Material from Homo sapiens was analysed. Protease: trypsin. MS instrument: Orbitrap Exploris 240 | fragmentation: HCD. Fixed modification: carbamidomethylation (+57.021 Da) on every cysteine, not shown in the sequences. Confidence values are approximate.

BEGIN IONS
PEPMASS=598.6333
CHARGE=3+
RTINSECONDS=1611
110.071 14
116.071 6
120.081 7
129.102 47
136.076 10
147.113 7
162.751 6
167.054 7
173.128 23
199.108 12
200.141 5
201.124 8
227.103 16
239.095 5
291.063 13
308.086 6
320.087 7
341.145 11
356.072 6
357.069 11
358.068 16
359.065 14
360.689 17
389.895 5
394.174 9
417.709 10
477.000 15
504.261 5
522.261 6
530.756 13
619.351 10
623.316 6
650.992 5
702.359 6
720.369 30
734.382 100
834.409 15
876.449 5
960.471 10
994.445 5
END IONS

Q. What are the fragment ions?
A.
m/z 147.113: y1 +K
m/z 394.174: y3 +SC
m/z 522.261: y4 +K
m/z 623.316: y5 +T
m/z 720.369: y6 +P
m/z 360.689: y6++
m/z 834.409: y7 +N
m/z 417.709: y7++
m/z 530.756: y9++ +PE
m/z 619.351: b5
m/z 734.382: b6 +D
m/z 960.471: b8 +PE
m/z 129.102: y1-H2O
m/z 504.261: y4-H2O
m/z 702.359: y6-H2O
m/z 120.081: b2-NH3++
m/z 173.128: internal SL-CO
m/z 199.108: internal PT
m/z 201.124: internal SL
m/z 227.103: internal PE
m/z 341.145: internal PEN
m/z 136.076: Y immonium

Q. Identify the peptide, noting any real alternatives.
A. VRYSLDPENPTKSCK - high, 99%

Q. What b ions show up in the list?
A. b5, b6 and b8.

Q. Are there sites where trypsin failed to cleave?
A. Total missed: 2 (after R2 and K12).